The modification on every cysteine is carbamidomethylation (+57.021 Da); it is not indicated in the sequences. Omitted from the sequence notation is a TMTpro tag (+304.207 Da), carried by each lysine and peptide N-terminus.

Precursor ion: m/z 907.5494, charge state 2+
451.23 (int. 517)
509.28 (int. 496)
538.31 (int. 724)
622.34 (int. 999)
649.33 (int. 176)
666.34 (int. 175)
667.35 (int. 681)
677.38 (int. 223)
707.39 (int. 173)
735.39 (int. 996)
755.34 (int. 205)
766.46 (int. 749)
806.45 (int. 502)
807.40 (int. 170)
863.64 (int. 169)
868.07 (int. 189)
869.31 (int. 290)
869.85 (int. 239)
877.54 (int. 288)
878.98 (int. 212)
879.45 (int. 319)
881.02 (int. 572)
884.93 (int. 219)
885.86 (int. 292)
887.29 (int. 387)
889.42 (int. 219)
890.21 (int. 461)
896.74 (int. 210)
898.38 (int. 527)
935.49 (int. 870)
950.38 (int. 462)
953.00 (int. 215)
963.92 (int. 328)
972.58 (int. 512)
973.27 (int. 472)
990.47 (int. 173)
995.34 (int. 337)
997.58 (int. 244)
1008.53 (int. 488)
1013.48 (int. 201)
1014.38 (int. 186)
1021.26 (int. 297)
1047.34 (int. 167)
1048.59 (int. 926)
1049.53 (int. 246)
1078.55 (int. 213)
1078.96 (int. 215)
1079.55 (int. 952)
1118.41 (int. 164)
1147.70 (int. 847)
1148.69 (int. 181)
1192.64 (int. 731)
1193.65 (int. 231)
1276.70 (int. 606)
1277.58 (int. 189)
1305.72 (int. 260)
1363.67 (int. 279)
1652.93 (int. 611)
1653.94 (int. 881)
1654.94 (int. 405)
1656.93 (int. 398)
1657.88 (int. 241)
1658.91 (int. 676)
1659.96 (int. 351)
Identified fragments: {"y1": 451.23, "y2": 538.31, "y3": 667.35, "y4": 766.46, "y5": 879.45, "y6": 1008.53, "y7": 1079.55, "y8": 1192.64, "y9": 1305.72, "b2": 509.28, "b3": 622.34, "b4": 735.39, "b5": 806.45, "b6": 935.49, "b7": 1048.59, "b8": 1147.70, "b9": 1276.70, "b10": 1363.67, "y3-H2O": 649.33, "y6-H2O": 990.47, "a4": 707.39, "parent-H2O++": 898.38, "b5 isotope": 807.40, "b7 isotope": 1049.53, "b8 isotope": 1148.69, "y8 isotope": 1193.65, "b9 isotope": 1277.58}
Putative IDs:
* GFIIAEIVESK - confident, 99%
Calculated monoisotopic mass: 1813.0846 Da | Precursor error: -0.2 ppm | Intensity explained: 54% | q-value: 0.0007

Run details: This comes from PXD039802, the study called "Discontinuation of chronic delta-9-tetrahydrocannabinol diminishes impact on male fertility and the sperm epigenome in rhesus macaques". The biological source of the sample is Macaca mulatta. Recorded for this sample: run type: fraction series; material: seminal fluid; mixed conditions: pre-THC, moderate THC, heavy THC and post-discontinuation samples plus pooled reference. The digesting enzyme was trypsin. The mass spectrometer used for acquisition was Orbitrap Fusion. Fragment masses are of low resolution, good to about 0.5 m/z.